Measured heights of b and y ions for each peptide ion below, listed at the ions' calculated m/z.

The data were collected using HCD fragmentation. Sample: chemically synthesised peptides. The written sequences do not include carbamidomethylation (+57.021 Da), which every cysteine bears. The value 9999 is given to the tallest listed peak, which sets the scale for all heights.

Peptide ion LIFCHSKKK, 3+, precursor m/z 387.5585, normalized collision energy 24
147.11 -> 925 (y1)
227.18 -> 992 (b2)
394.22 -> 875 (y6++)
467.75 -> 9999 (y7++)
524.29 -> 3906 (y8++)
627.39 -> 1013 (y5)

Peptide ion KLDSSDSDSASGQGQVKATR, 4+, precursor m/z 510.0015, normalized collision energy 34
175.12 -> 537 (y1)
238.15 -> 54 (y4++)
242.19 -> 294 (b2)
276.17 -> 455 (y2)
287.69 -> 67 (y5++)
323.66 -> 104 (b6++)
344.52 -> 222 (y10+++)
347.20 -> 1284 (y3)
351.72 -> 83 (y6++)
357.21 -> 684 (b3)
367.17 -> 92 (b7++)
380.23 -> 1412 (y7++)
424.69 -> 88 (b8++)
444.25 -> 1031 (b4)
444.26 -> 1031 (y8++)
468.20 -> 239 (b9++)
472.77 -> 4277 (y9++)
475.30 -> 1510 (y4)
516.28 -> 9999 (y10++)
531.28 -> 482 (b5)
547.24 -> 55 (b11++)
551.80 -> 2529 (y11++)
574.37 -> 1131 (y5)
595.32 -> 1742 (y12++)
646.30 -> 1745 (b6)
652.83 -> 424 (y13++)
696.35 -> 91 (y14++)
702.43 -> 435 (y6)
733.34 -> 717 (b7)
759.45 -> 1826 (y7)
848.36 -> 1546 (b8)
887.51 -> 158 (y8)
935.40 -> 571 (b9)
944.53 -> 257 (y9)
1006.43 -> 191 (b10)
1031.56 -> 143 (y10)

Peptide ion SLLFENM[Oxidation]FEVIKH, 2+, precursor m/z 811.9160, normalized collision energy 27
156.08 -> 6342 (y1)
201.12 -> 6000 (b2)
284.17 -> 4792 (y2)
314.21 -> 7143 (b3)
397.26 -> 2302 (y3)
581.78 -> 2676 (y9++)
655.32 -> 9999 (y10++)
711.86 -> 5712 (y11++)
1033.51 -> 3237 (y8)
1162.56 -> 3737 (y9)
1309.62 -> 6166 (y10)
1422.71 -> 2342 (y11)

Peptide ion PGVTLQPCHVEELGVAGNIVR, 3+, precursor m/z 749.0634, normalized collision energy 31
155.08 -> 7529 (b2)
175.12 -> 3283 (y1)
254.15 -> 4375 (b3)
355.20 -> 2462 (b4)
468.28 -> 1427 (b5)
495.74 -> 2208 (b9++)
545.28 -> 1831 (b10++)
558.34 -> 2934 (y5)
596.34 -> 2644 (b6)
609.80 -> 1442 (b11++)
629.37 -> 6381 (y6)
674.32 -> 4582 (b12++)
696.88 -> 2095 (y13++)
728.44 -> 2131 (y7)
759.37 -> 1638 (b14++)
776.90 -> 1088 (y14++)
785.46 -> 9999 (y8)
825.43 -> 6176 (y15++)
844.43 -> 1111 (b16++)
898.55 -> 3925 (y9)
946.00 -> 1599 (y17++)
990.48 -> 915 (b9)
996.52 -> 3471 (y18++)
1027.59 -> 2588 (y10)
1074.57 -> 1941 (y20++)
1156.63 -> 4172 (y11)
1255.70 -> 1930 (y12)

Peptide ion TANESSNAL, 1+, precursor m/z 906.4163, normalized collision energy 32
173.09 -> 5039 (b2)
287.14 -> 9125 (b3)
416.18 -> 9262 (b4)
503.21 -> 7338 (b5)
704.28 -> 4116 (b7)
775.32 -> 9999 (b8)

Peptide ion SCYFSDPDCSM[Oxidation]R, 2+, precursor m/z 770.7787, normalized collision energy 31
175.12 -> 691 (y1)
248.07 -> 9999 (b2)
391.15 -> 289 (y6++)
409.19 -> 409 (y3)
411.13 -> 4111 (b3)
558.20 -> 347 (b4)
569.22 -> 1590 (y4)
684.24 -> 375 (y5)
781.30 -> 9521 (y6)
896.32 -> 1482 (y7)
983.36 -> 4196 (y8)
1130.42 -> 2724 (y9)
1293.49 -> 1240 (y10)

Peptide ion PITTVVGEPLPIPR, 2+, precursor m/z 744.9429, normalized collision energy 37
175.12 -> 519 (y1)
211.14 -> 6030 (b2)
272.17 -> 2099 (y2)
312.19 -> 3200 (b3)
385.26 -> 258 (y3)
413.24 -> 1767 (b4)
482.31 -> 2008 (y4)
512.31 -> 651 (b5)
595.39 -> 233 (y5)
611.38 -> 93 (b6)
668.40 -> 64 (b7)
692.45 -> 9628 (y6)
797.44 -> 90 (b8)
821.49 -> 801 (y7)
878.51 -> 8344 (y8)
977.58 -> 9999 (y9)
1076.65 -> 3008 (y10)
1177.69 -> 3069 (y11)
1217.71 -> 80 (b12)
1278.74 -> 6401 (y12)
1391.83 -> 594 (y13)

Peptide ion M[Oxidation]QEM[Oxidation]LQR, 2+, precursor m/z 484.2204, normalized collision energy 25
175.12 -> 3645 (y1)
276.10 -> 4001 (b2)
303.18 -> 2922 (y2)
346.67 -> 336 (y5++)
405.14 -> 1689 (b3)
410.70 -> 632 (y6++)
416.26 -> 2159 (y3)
552.18 -> 915 (b4)
563.30 -> 5058 (y4)
665.26 -> 603 (b5)
692.34 -> 9999 (y5)
793.32 -> 729 (b6)
820.40 -> 1791 (y6)

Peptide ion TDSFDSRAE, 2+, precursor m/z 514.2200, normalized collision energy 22
148.06 -> 535 (y1)
217.08 -> 6347 (b2)
219.10 -> 424 (y2)
304.11 -> 1787 (b3)
362.67 -> 153 (y6++)
375.20 -> 345 (y3)
405.17 -> 1206 (b7++)
406.18 -> 1215 (y7++)
440.69 -> 209 (b8++)
451.18 -> 198 (b4)
462.23 -> 1819 (y4)
463.70 -> 207 (y8++)
566.21 -> 523 (b5)
577.26 -> 5170 (y5)
653.24 -> 79 (b6)
724.33 -> 3025 (y6)
809.34 -> 410 (b7)
811.36 -> 9999 (y7)
880.38 -> 400 (b8)
926.39 -> 1012 (y8)

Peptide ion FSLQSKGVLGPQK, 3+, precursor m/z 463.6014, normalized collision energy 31
147.11 -> 1689 (y1)
235.11 -> 2719 (b2)
271.67 -> 266 (y5++)
275.17 -> 475 (y2)
372.22 -> 1717 (y3)
413.76 -> 272 (y8++)
429.25 -> 4628 (y4)
457.28 -> 1235 (y9++)
521.31 -> 1954 (y10++)
542.33 -> 3178 (y5)
577.85 -> 4719 (y11++)
621.36 -> 9999 (y12++)
641.40 -> 644 (y6)
698.42 -> 4289 (y7)
748.40 -> 679 (b7)
826.51 -> 1158 (y8)
847.47 -> 612 (b8)
913.55 -> 3911 (y9)
1041.61 -> 594 (y10)

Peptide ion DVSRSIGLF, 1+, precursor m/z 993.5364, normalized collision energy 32
166.09 -> 262 (y1)
215.10 -> 1279 (b2)
279.17 -> 331 (y2)
302.13 -> 591 (b3)
336.19 -> 294 (y3)
449.28 -> 206 (y4)
458.24 -> 3174 (b4)
545.27 -> 1431 (b5)
658.35 -> 760 (b6)
692.41 -> 663 (y6)
715.37 -> 878 (b7)
779.44 -> 981 (y7)
828.46 -> 2500 (b8)
878.51 -> 9999 (y8)

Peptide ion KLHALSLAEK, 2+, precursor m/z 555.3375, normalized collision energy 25
147.11 -> 1286 (y1)
242.19 -> 1204 (b2)
276.16 -> 627 (y2)
347.19 -> 468 (y3)
379.25 -> 1345 (b3)
382.24 -> 59 (b7++)
417.76 -> 321 (b8++)
434.75 -> 9999 (y8++)
450.28 -> 638 (b4)
460.28 -> 234 (y4)
482.28 -> 803 (b9++)
491.29 -> 3562 (y9++)
563.37 -> 695 (b5)
650.40 -> 178 (b6)
660.39 -> 1233 (y6)
731.43 -> 2932 (y7)
763.48 -> 382 (b7)
834.52 -> 933 (b8)
868.49 -> 3693 (y8)
963.56 -> 1568 (b9)
981.57 -> 1722 (y9)

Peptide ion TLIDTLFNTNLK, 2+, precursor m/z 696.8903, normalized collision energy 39
147.11 -> 3308 (y1)
215.14 -> 9999 (b2)
260.20 -> 1035 (y2)
374.24 -> 1754 (y3)
425.25 -> 706 (y7++)
443.25 -> 650 (b4)
475.29 -> 1964 (y4)
589.33 -> 2031 (y5)
736.40 -> 2658 (y6)
849.48 -> 1543 (y7)
950.53 -> 1035 (y8)
1065.56 -> 1434 (y9)
1178.64 -> 1171 (y10)

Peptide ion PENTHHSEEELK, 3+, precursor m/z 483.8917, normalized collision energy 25
147.11 -> 1980 (y1)
227.10 -> 1568 (b2)
260.20 -> 4267 (y2)
290.13 -> 225 (b5++)
341.15 -> 367 (b3)
358.66 -> 1700 (b6++)
389.24 -> 121 (y3)
402.18 -> 910 (b7++)
436.21 -> 5141 (y7++)
442.19 -> 108 (b4)
466.70 -> 654 (b8++)
504.74 -> 979 (y8++)
518.28 -> 201 (y4)
531.22 -> 2002 (b9++)
555.26 -> 594 (y9++)
579.25 -> 2125 (b5)
595.74 -> 9999 (b10++)
612.29 -> 5361 (y10++)
647.32 -> 533 (y5)
652.28 -> 1214 (b11++)
676.81 -> 7402 (y11++)
716.31 -> 171 (b6)
734.36 -> 3222 (y6)
871.42 -> 1006 (y7)
1190.47 -> 224 (b10)